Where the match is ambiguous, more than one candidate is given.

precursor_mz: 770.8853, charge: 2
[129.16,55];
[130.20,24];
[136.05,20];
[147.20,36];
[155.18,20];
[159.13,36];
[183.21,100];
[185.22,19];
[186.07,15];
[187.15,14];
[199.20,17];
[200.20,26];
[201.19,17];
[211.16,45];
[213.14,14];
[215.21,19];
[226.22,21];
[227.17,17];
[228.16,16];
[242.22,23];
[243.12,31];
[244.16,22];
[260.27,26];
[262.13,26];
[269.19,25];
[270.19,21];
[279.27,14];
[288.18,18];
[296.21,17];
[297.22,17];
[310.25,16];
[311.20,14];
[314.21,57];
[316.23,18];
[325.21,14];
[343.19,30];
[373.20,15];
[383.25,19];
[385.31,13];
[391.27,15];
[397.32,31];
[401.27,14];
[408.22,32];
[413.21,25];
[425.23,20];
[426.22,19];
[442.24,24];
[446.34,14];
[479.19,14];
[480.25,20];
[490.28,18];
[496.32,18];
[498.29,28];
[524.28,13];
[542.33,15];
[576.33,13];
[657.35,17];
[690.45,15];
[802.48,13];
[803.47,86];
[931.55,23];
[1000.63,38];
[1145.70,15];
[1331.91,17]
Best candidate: AGANQVFYDESVIK
Certainty: confident, 99%
Not ruled out: nothing close
Modifications: none; Share of listed intensity explained: 25%; Backbone bonds with an ion: 9 of 13; Source protein: ATP synthase F(1) complex subunit delta, mitochondrial (552682, A0A7M7LK79); Residues: 36-49; Organism: Apis mellifera; Precursor neutral mass: 1539.756 Da; Cleavage: one end was not made by the enzyme; Order taken from the database: A1-G2, F7-Y8, D9-E10, S11-V12
Peak assignments: [(129.16, "b2"), (136.05, "immonium Y"), (147.20, "y1"), (200.20, "b3"), (242.22, "y2-H2O"), (260.27, "y2"), (296.21, "b4-H2O"), (314.21, "b4"), (425.23, "b5-NH3"), (442.24, "b5"), (446.34, "y4"), (524.28, "b6-NH3"), (690.45, "y6"), (1000.63, "y8")]

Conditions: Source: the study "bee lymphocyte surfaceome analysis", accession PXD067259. Material from Apis mellifera was analysed. Sample conditions: material: hemocytes; extract: cell-surface tryptic shaving peptides. Peptides were generated by digestion with trypsin. For these measurements the instrument was Orbitrap Exploris 240 and fragmentation was done by HCD. Expect fragment mass errors of up to 0.5 m/z.